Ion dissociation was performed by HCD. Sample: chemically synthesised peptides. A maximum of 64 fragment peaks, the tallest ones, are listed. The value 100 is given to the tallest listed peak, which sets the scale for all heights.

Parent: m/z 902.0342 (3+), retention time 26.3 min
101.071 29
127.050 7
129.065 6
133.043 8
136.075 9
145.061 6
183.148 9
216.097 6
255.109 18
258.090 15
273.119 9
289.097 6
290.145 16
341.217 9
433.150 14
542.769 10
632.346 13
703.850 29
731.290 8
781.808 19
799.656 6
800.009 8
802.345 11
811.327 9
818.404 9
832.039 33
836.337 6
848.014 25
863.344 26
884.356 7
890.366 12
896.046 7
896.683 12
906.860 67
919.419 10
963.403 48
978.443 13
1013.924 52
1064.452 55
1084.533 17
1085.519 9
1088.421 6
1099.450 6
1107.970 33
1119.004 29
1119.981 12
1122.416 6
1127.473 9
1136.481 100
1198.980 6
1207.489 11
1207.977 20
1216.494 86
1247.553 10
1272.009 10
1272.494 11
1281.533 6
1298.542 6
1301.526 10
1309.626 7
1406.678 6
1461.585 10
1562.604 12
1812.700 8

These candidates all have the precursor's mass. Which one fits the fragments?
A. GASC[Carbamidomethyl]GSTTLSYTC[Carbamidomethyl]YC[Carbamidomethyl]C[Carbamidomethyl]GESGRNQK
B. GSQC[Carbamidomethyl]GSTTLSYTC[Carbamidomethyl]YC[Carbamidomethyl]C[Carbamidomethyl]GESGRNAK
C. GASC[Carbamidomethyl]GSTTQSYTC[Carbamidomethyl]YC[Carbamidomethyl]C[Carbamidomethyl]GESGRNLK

Best fit: B

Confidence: 99%
Peak identities:
- 1136.481: y20^2+
- 1216.494: y21^2+
- 906.860: y15^2+
- 1064.452: y18^2+
- 1013.924: y17^2+
- 963.403: y16^2+
- 1107.970: y19^2+
- 101.071: imm. Q
- 863.344: y14^2+
- 1207.977: y21-NH3^2+
- 781.808: y13^2+
- 255.109: b3-H2O
- 433.150: b4
- 978.443: y9
- 632.346: y6
- 1562.604: y13
- 1207.489: y21-H2O^2+
- 1272.009: y22-NH3^2+
- 1461.585: y12
- 1301.526: y11
- 136.075: imm. Y
- 1127.473: y20-H2O^2+
- 818.404: y8
- 273.119: b3
- 811.327: y21^3+
- 731.290: y12^2+
- 133.043: imm. C(cam)
- 1812.700: y15
- 896.046: precursor-H2O^3+
- 127.050: b2-H2O
- 289.097: int. QC[Carbamidomethyl]
- 1099.450: y19-NH3^2+
- 145.061: b2
- 216.097: int. SQ